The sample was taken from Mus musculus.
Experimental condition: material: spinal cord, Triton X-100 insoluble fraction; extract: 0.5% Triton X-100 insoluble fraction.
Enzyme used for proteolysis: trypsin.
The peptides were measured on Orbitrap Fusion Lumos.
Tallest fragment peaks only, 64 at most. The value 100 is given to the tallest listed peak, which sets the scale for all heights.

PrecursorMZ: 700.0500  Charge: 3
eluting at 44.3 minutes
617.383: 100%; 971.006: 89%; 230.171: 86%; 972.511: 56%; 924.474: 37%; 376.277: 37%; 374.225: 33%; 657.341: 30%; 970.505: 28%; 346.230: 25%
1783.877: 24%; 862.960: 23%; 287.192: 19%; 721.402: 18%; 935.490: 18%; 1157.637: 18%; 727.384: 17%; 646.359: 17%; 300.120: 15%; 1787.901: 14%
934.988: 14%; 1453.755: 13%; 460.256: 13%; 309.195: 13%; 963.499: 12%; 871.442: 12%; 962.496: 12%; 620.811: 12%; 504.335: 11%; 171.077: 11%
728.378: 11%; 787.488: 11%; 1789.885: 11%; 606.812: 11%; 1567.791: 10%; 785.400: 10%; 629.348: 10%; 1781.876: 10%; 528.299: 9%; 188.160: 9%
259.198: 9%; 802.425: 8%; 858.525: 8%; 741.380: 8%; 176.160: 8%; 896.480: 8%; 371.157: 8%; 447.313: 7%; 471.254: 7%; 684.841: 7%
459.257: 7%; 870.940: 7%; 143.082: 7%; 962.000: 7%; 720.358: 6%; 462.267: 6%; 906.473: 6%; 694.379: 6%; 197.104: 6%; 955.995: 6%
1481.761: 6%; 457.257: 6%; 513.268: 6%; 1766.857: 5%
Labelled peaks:
- 143.08: P[+15.9949]G-CO internal
- 171.08: P[+15.9949]G internal
- 230.17: cleaved tag
- 259.20: a1+
- 287.19: b1+
- 300.12: P[+15.9949]GE internal
- 309.20: y4++
- 346.23: a2+
- 371.16: SPGE internal
- 374.23: b2+
- 376.28: y1+
- 447.31: y2+
- 471.25: b8++
- 504.34: y3+
- 528.30: b4+
- 617.38: y4+
- 620.81: b11++
- 629.35: a5+
- 657.34: b5+
- 684.84: b13++
- 694.38: prec-NH3+++
- 721.40: y13++
- 728.38: b6+
- 741.38: b14++
- 785.40: b7+
- 787.49: y6+
- 858.53: y7+
- 862.96: y16++
- 906.47: y17++
- 924.47: b8-NH3+
- 1157.64: y10+
- 1453.76: a14+
- 1481.76: b14+
Possible identities:
1. [+229.1629]-GSPGEAGRP[+15.9949]GEAGLP[+15.9949]GAK[+229.1629] [fair, 70%]
2. none of these [speculative, 30%]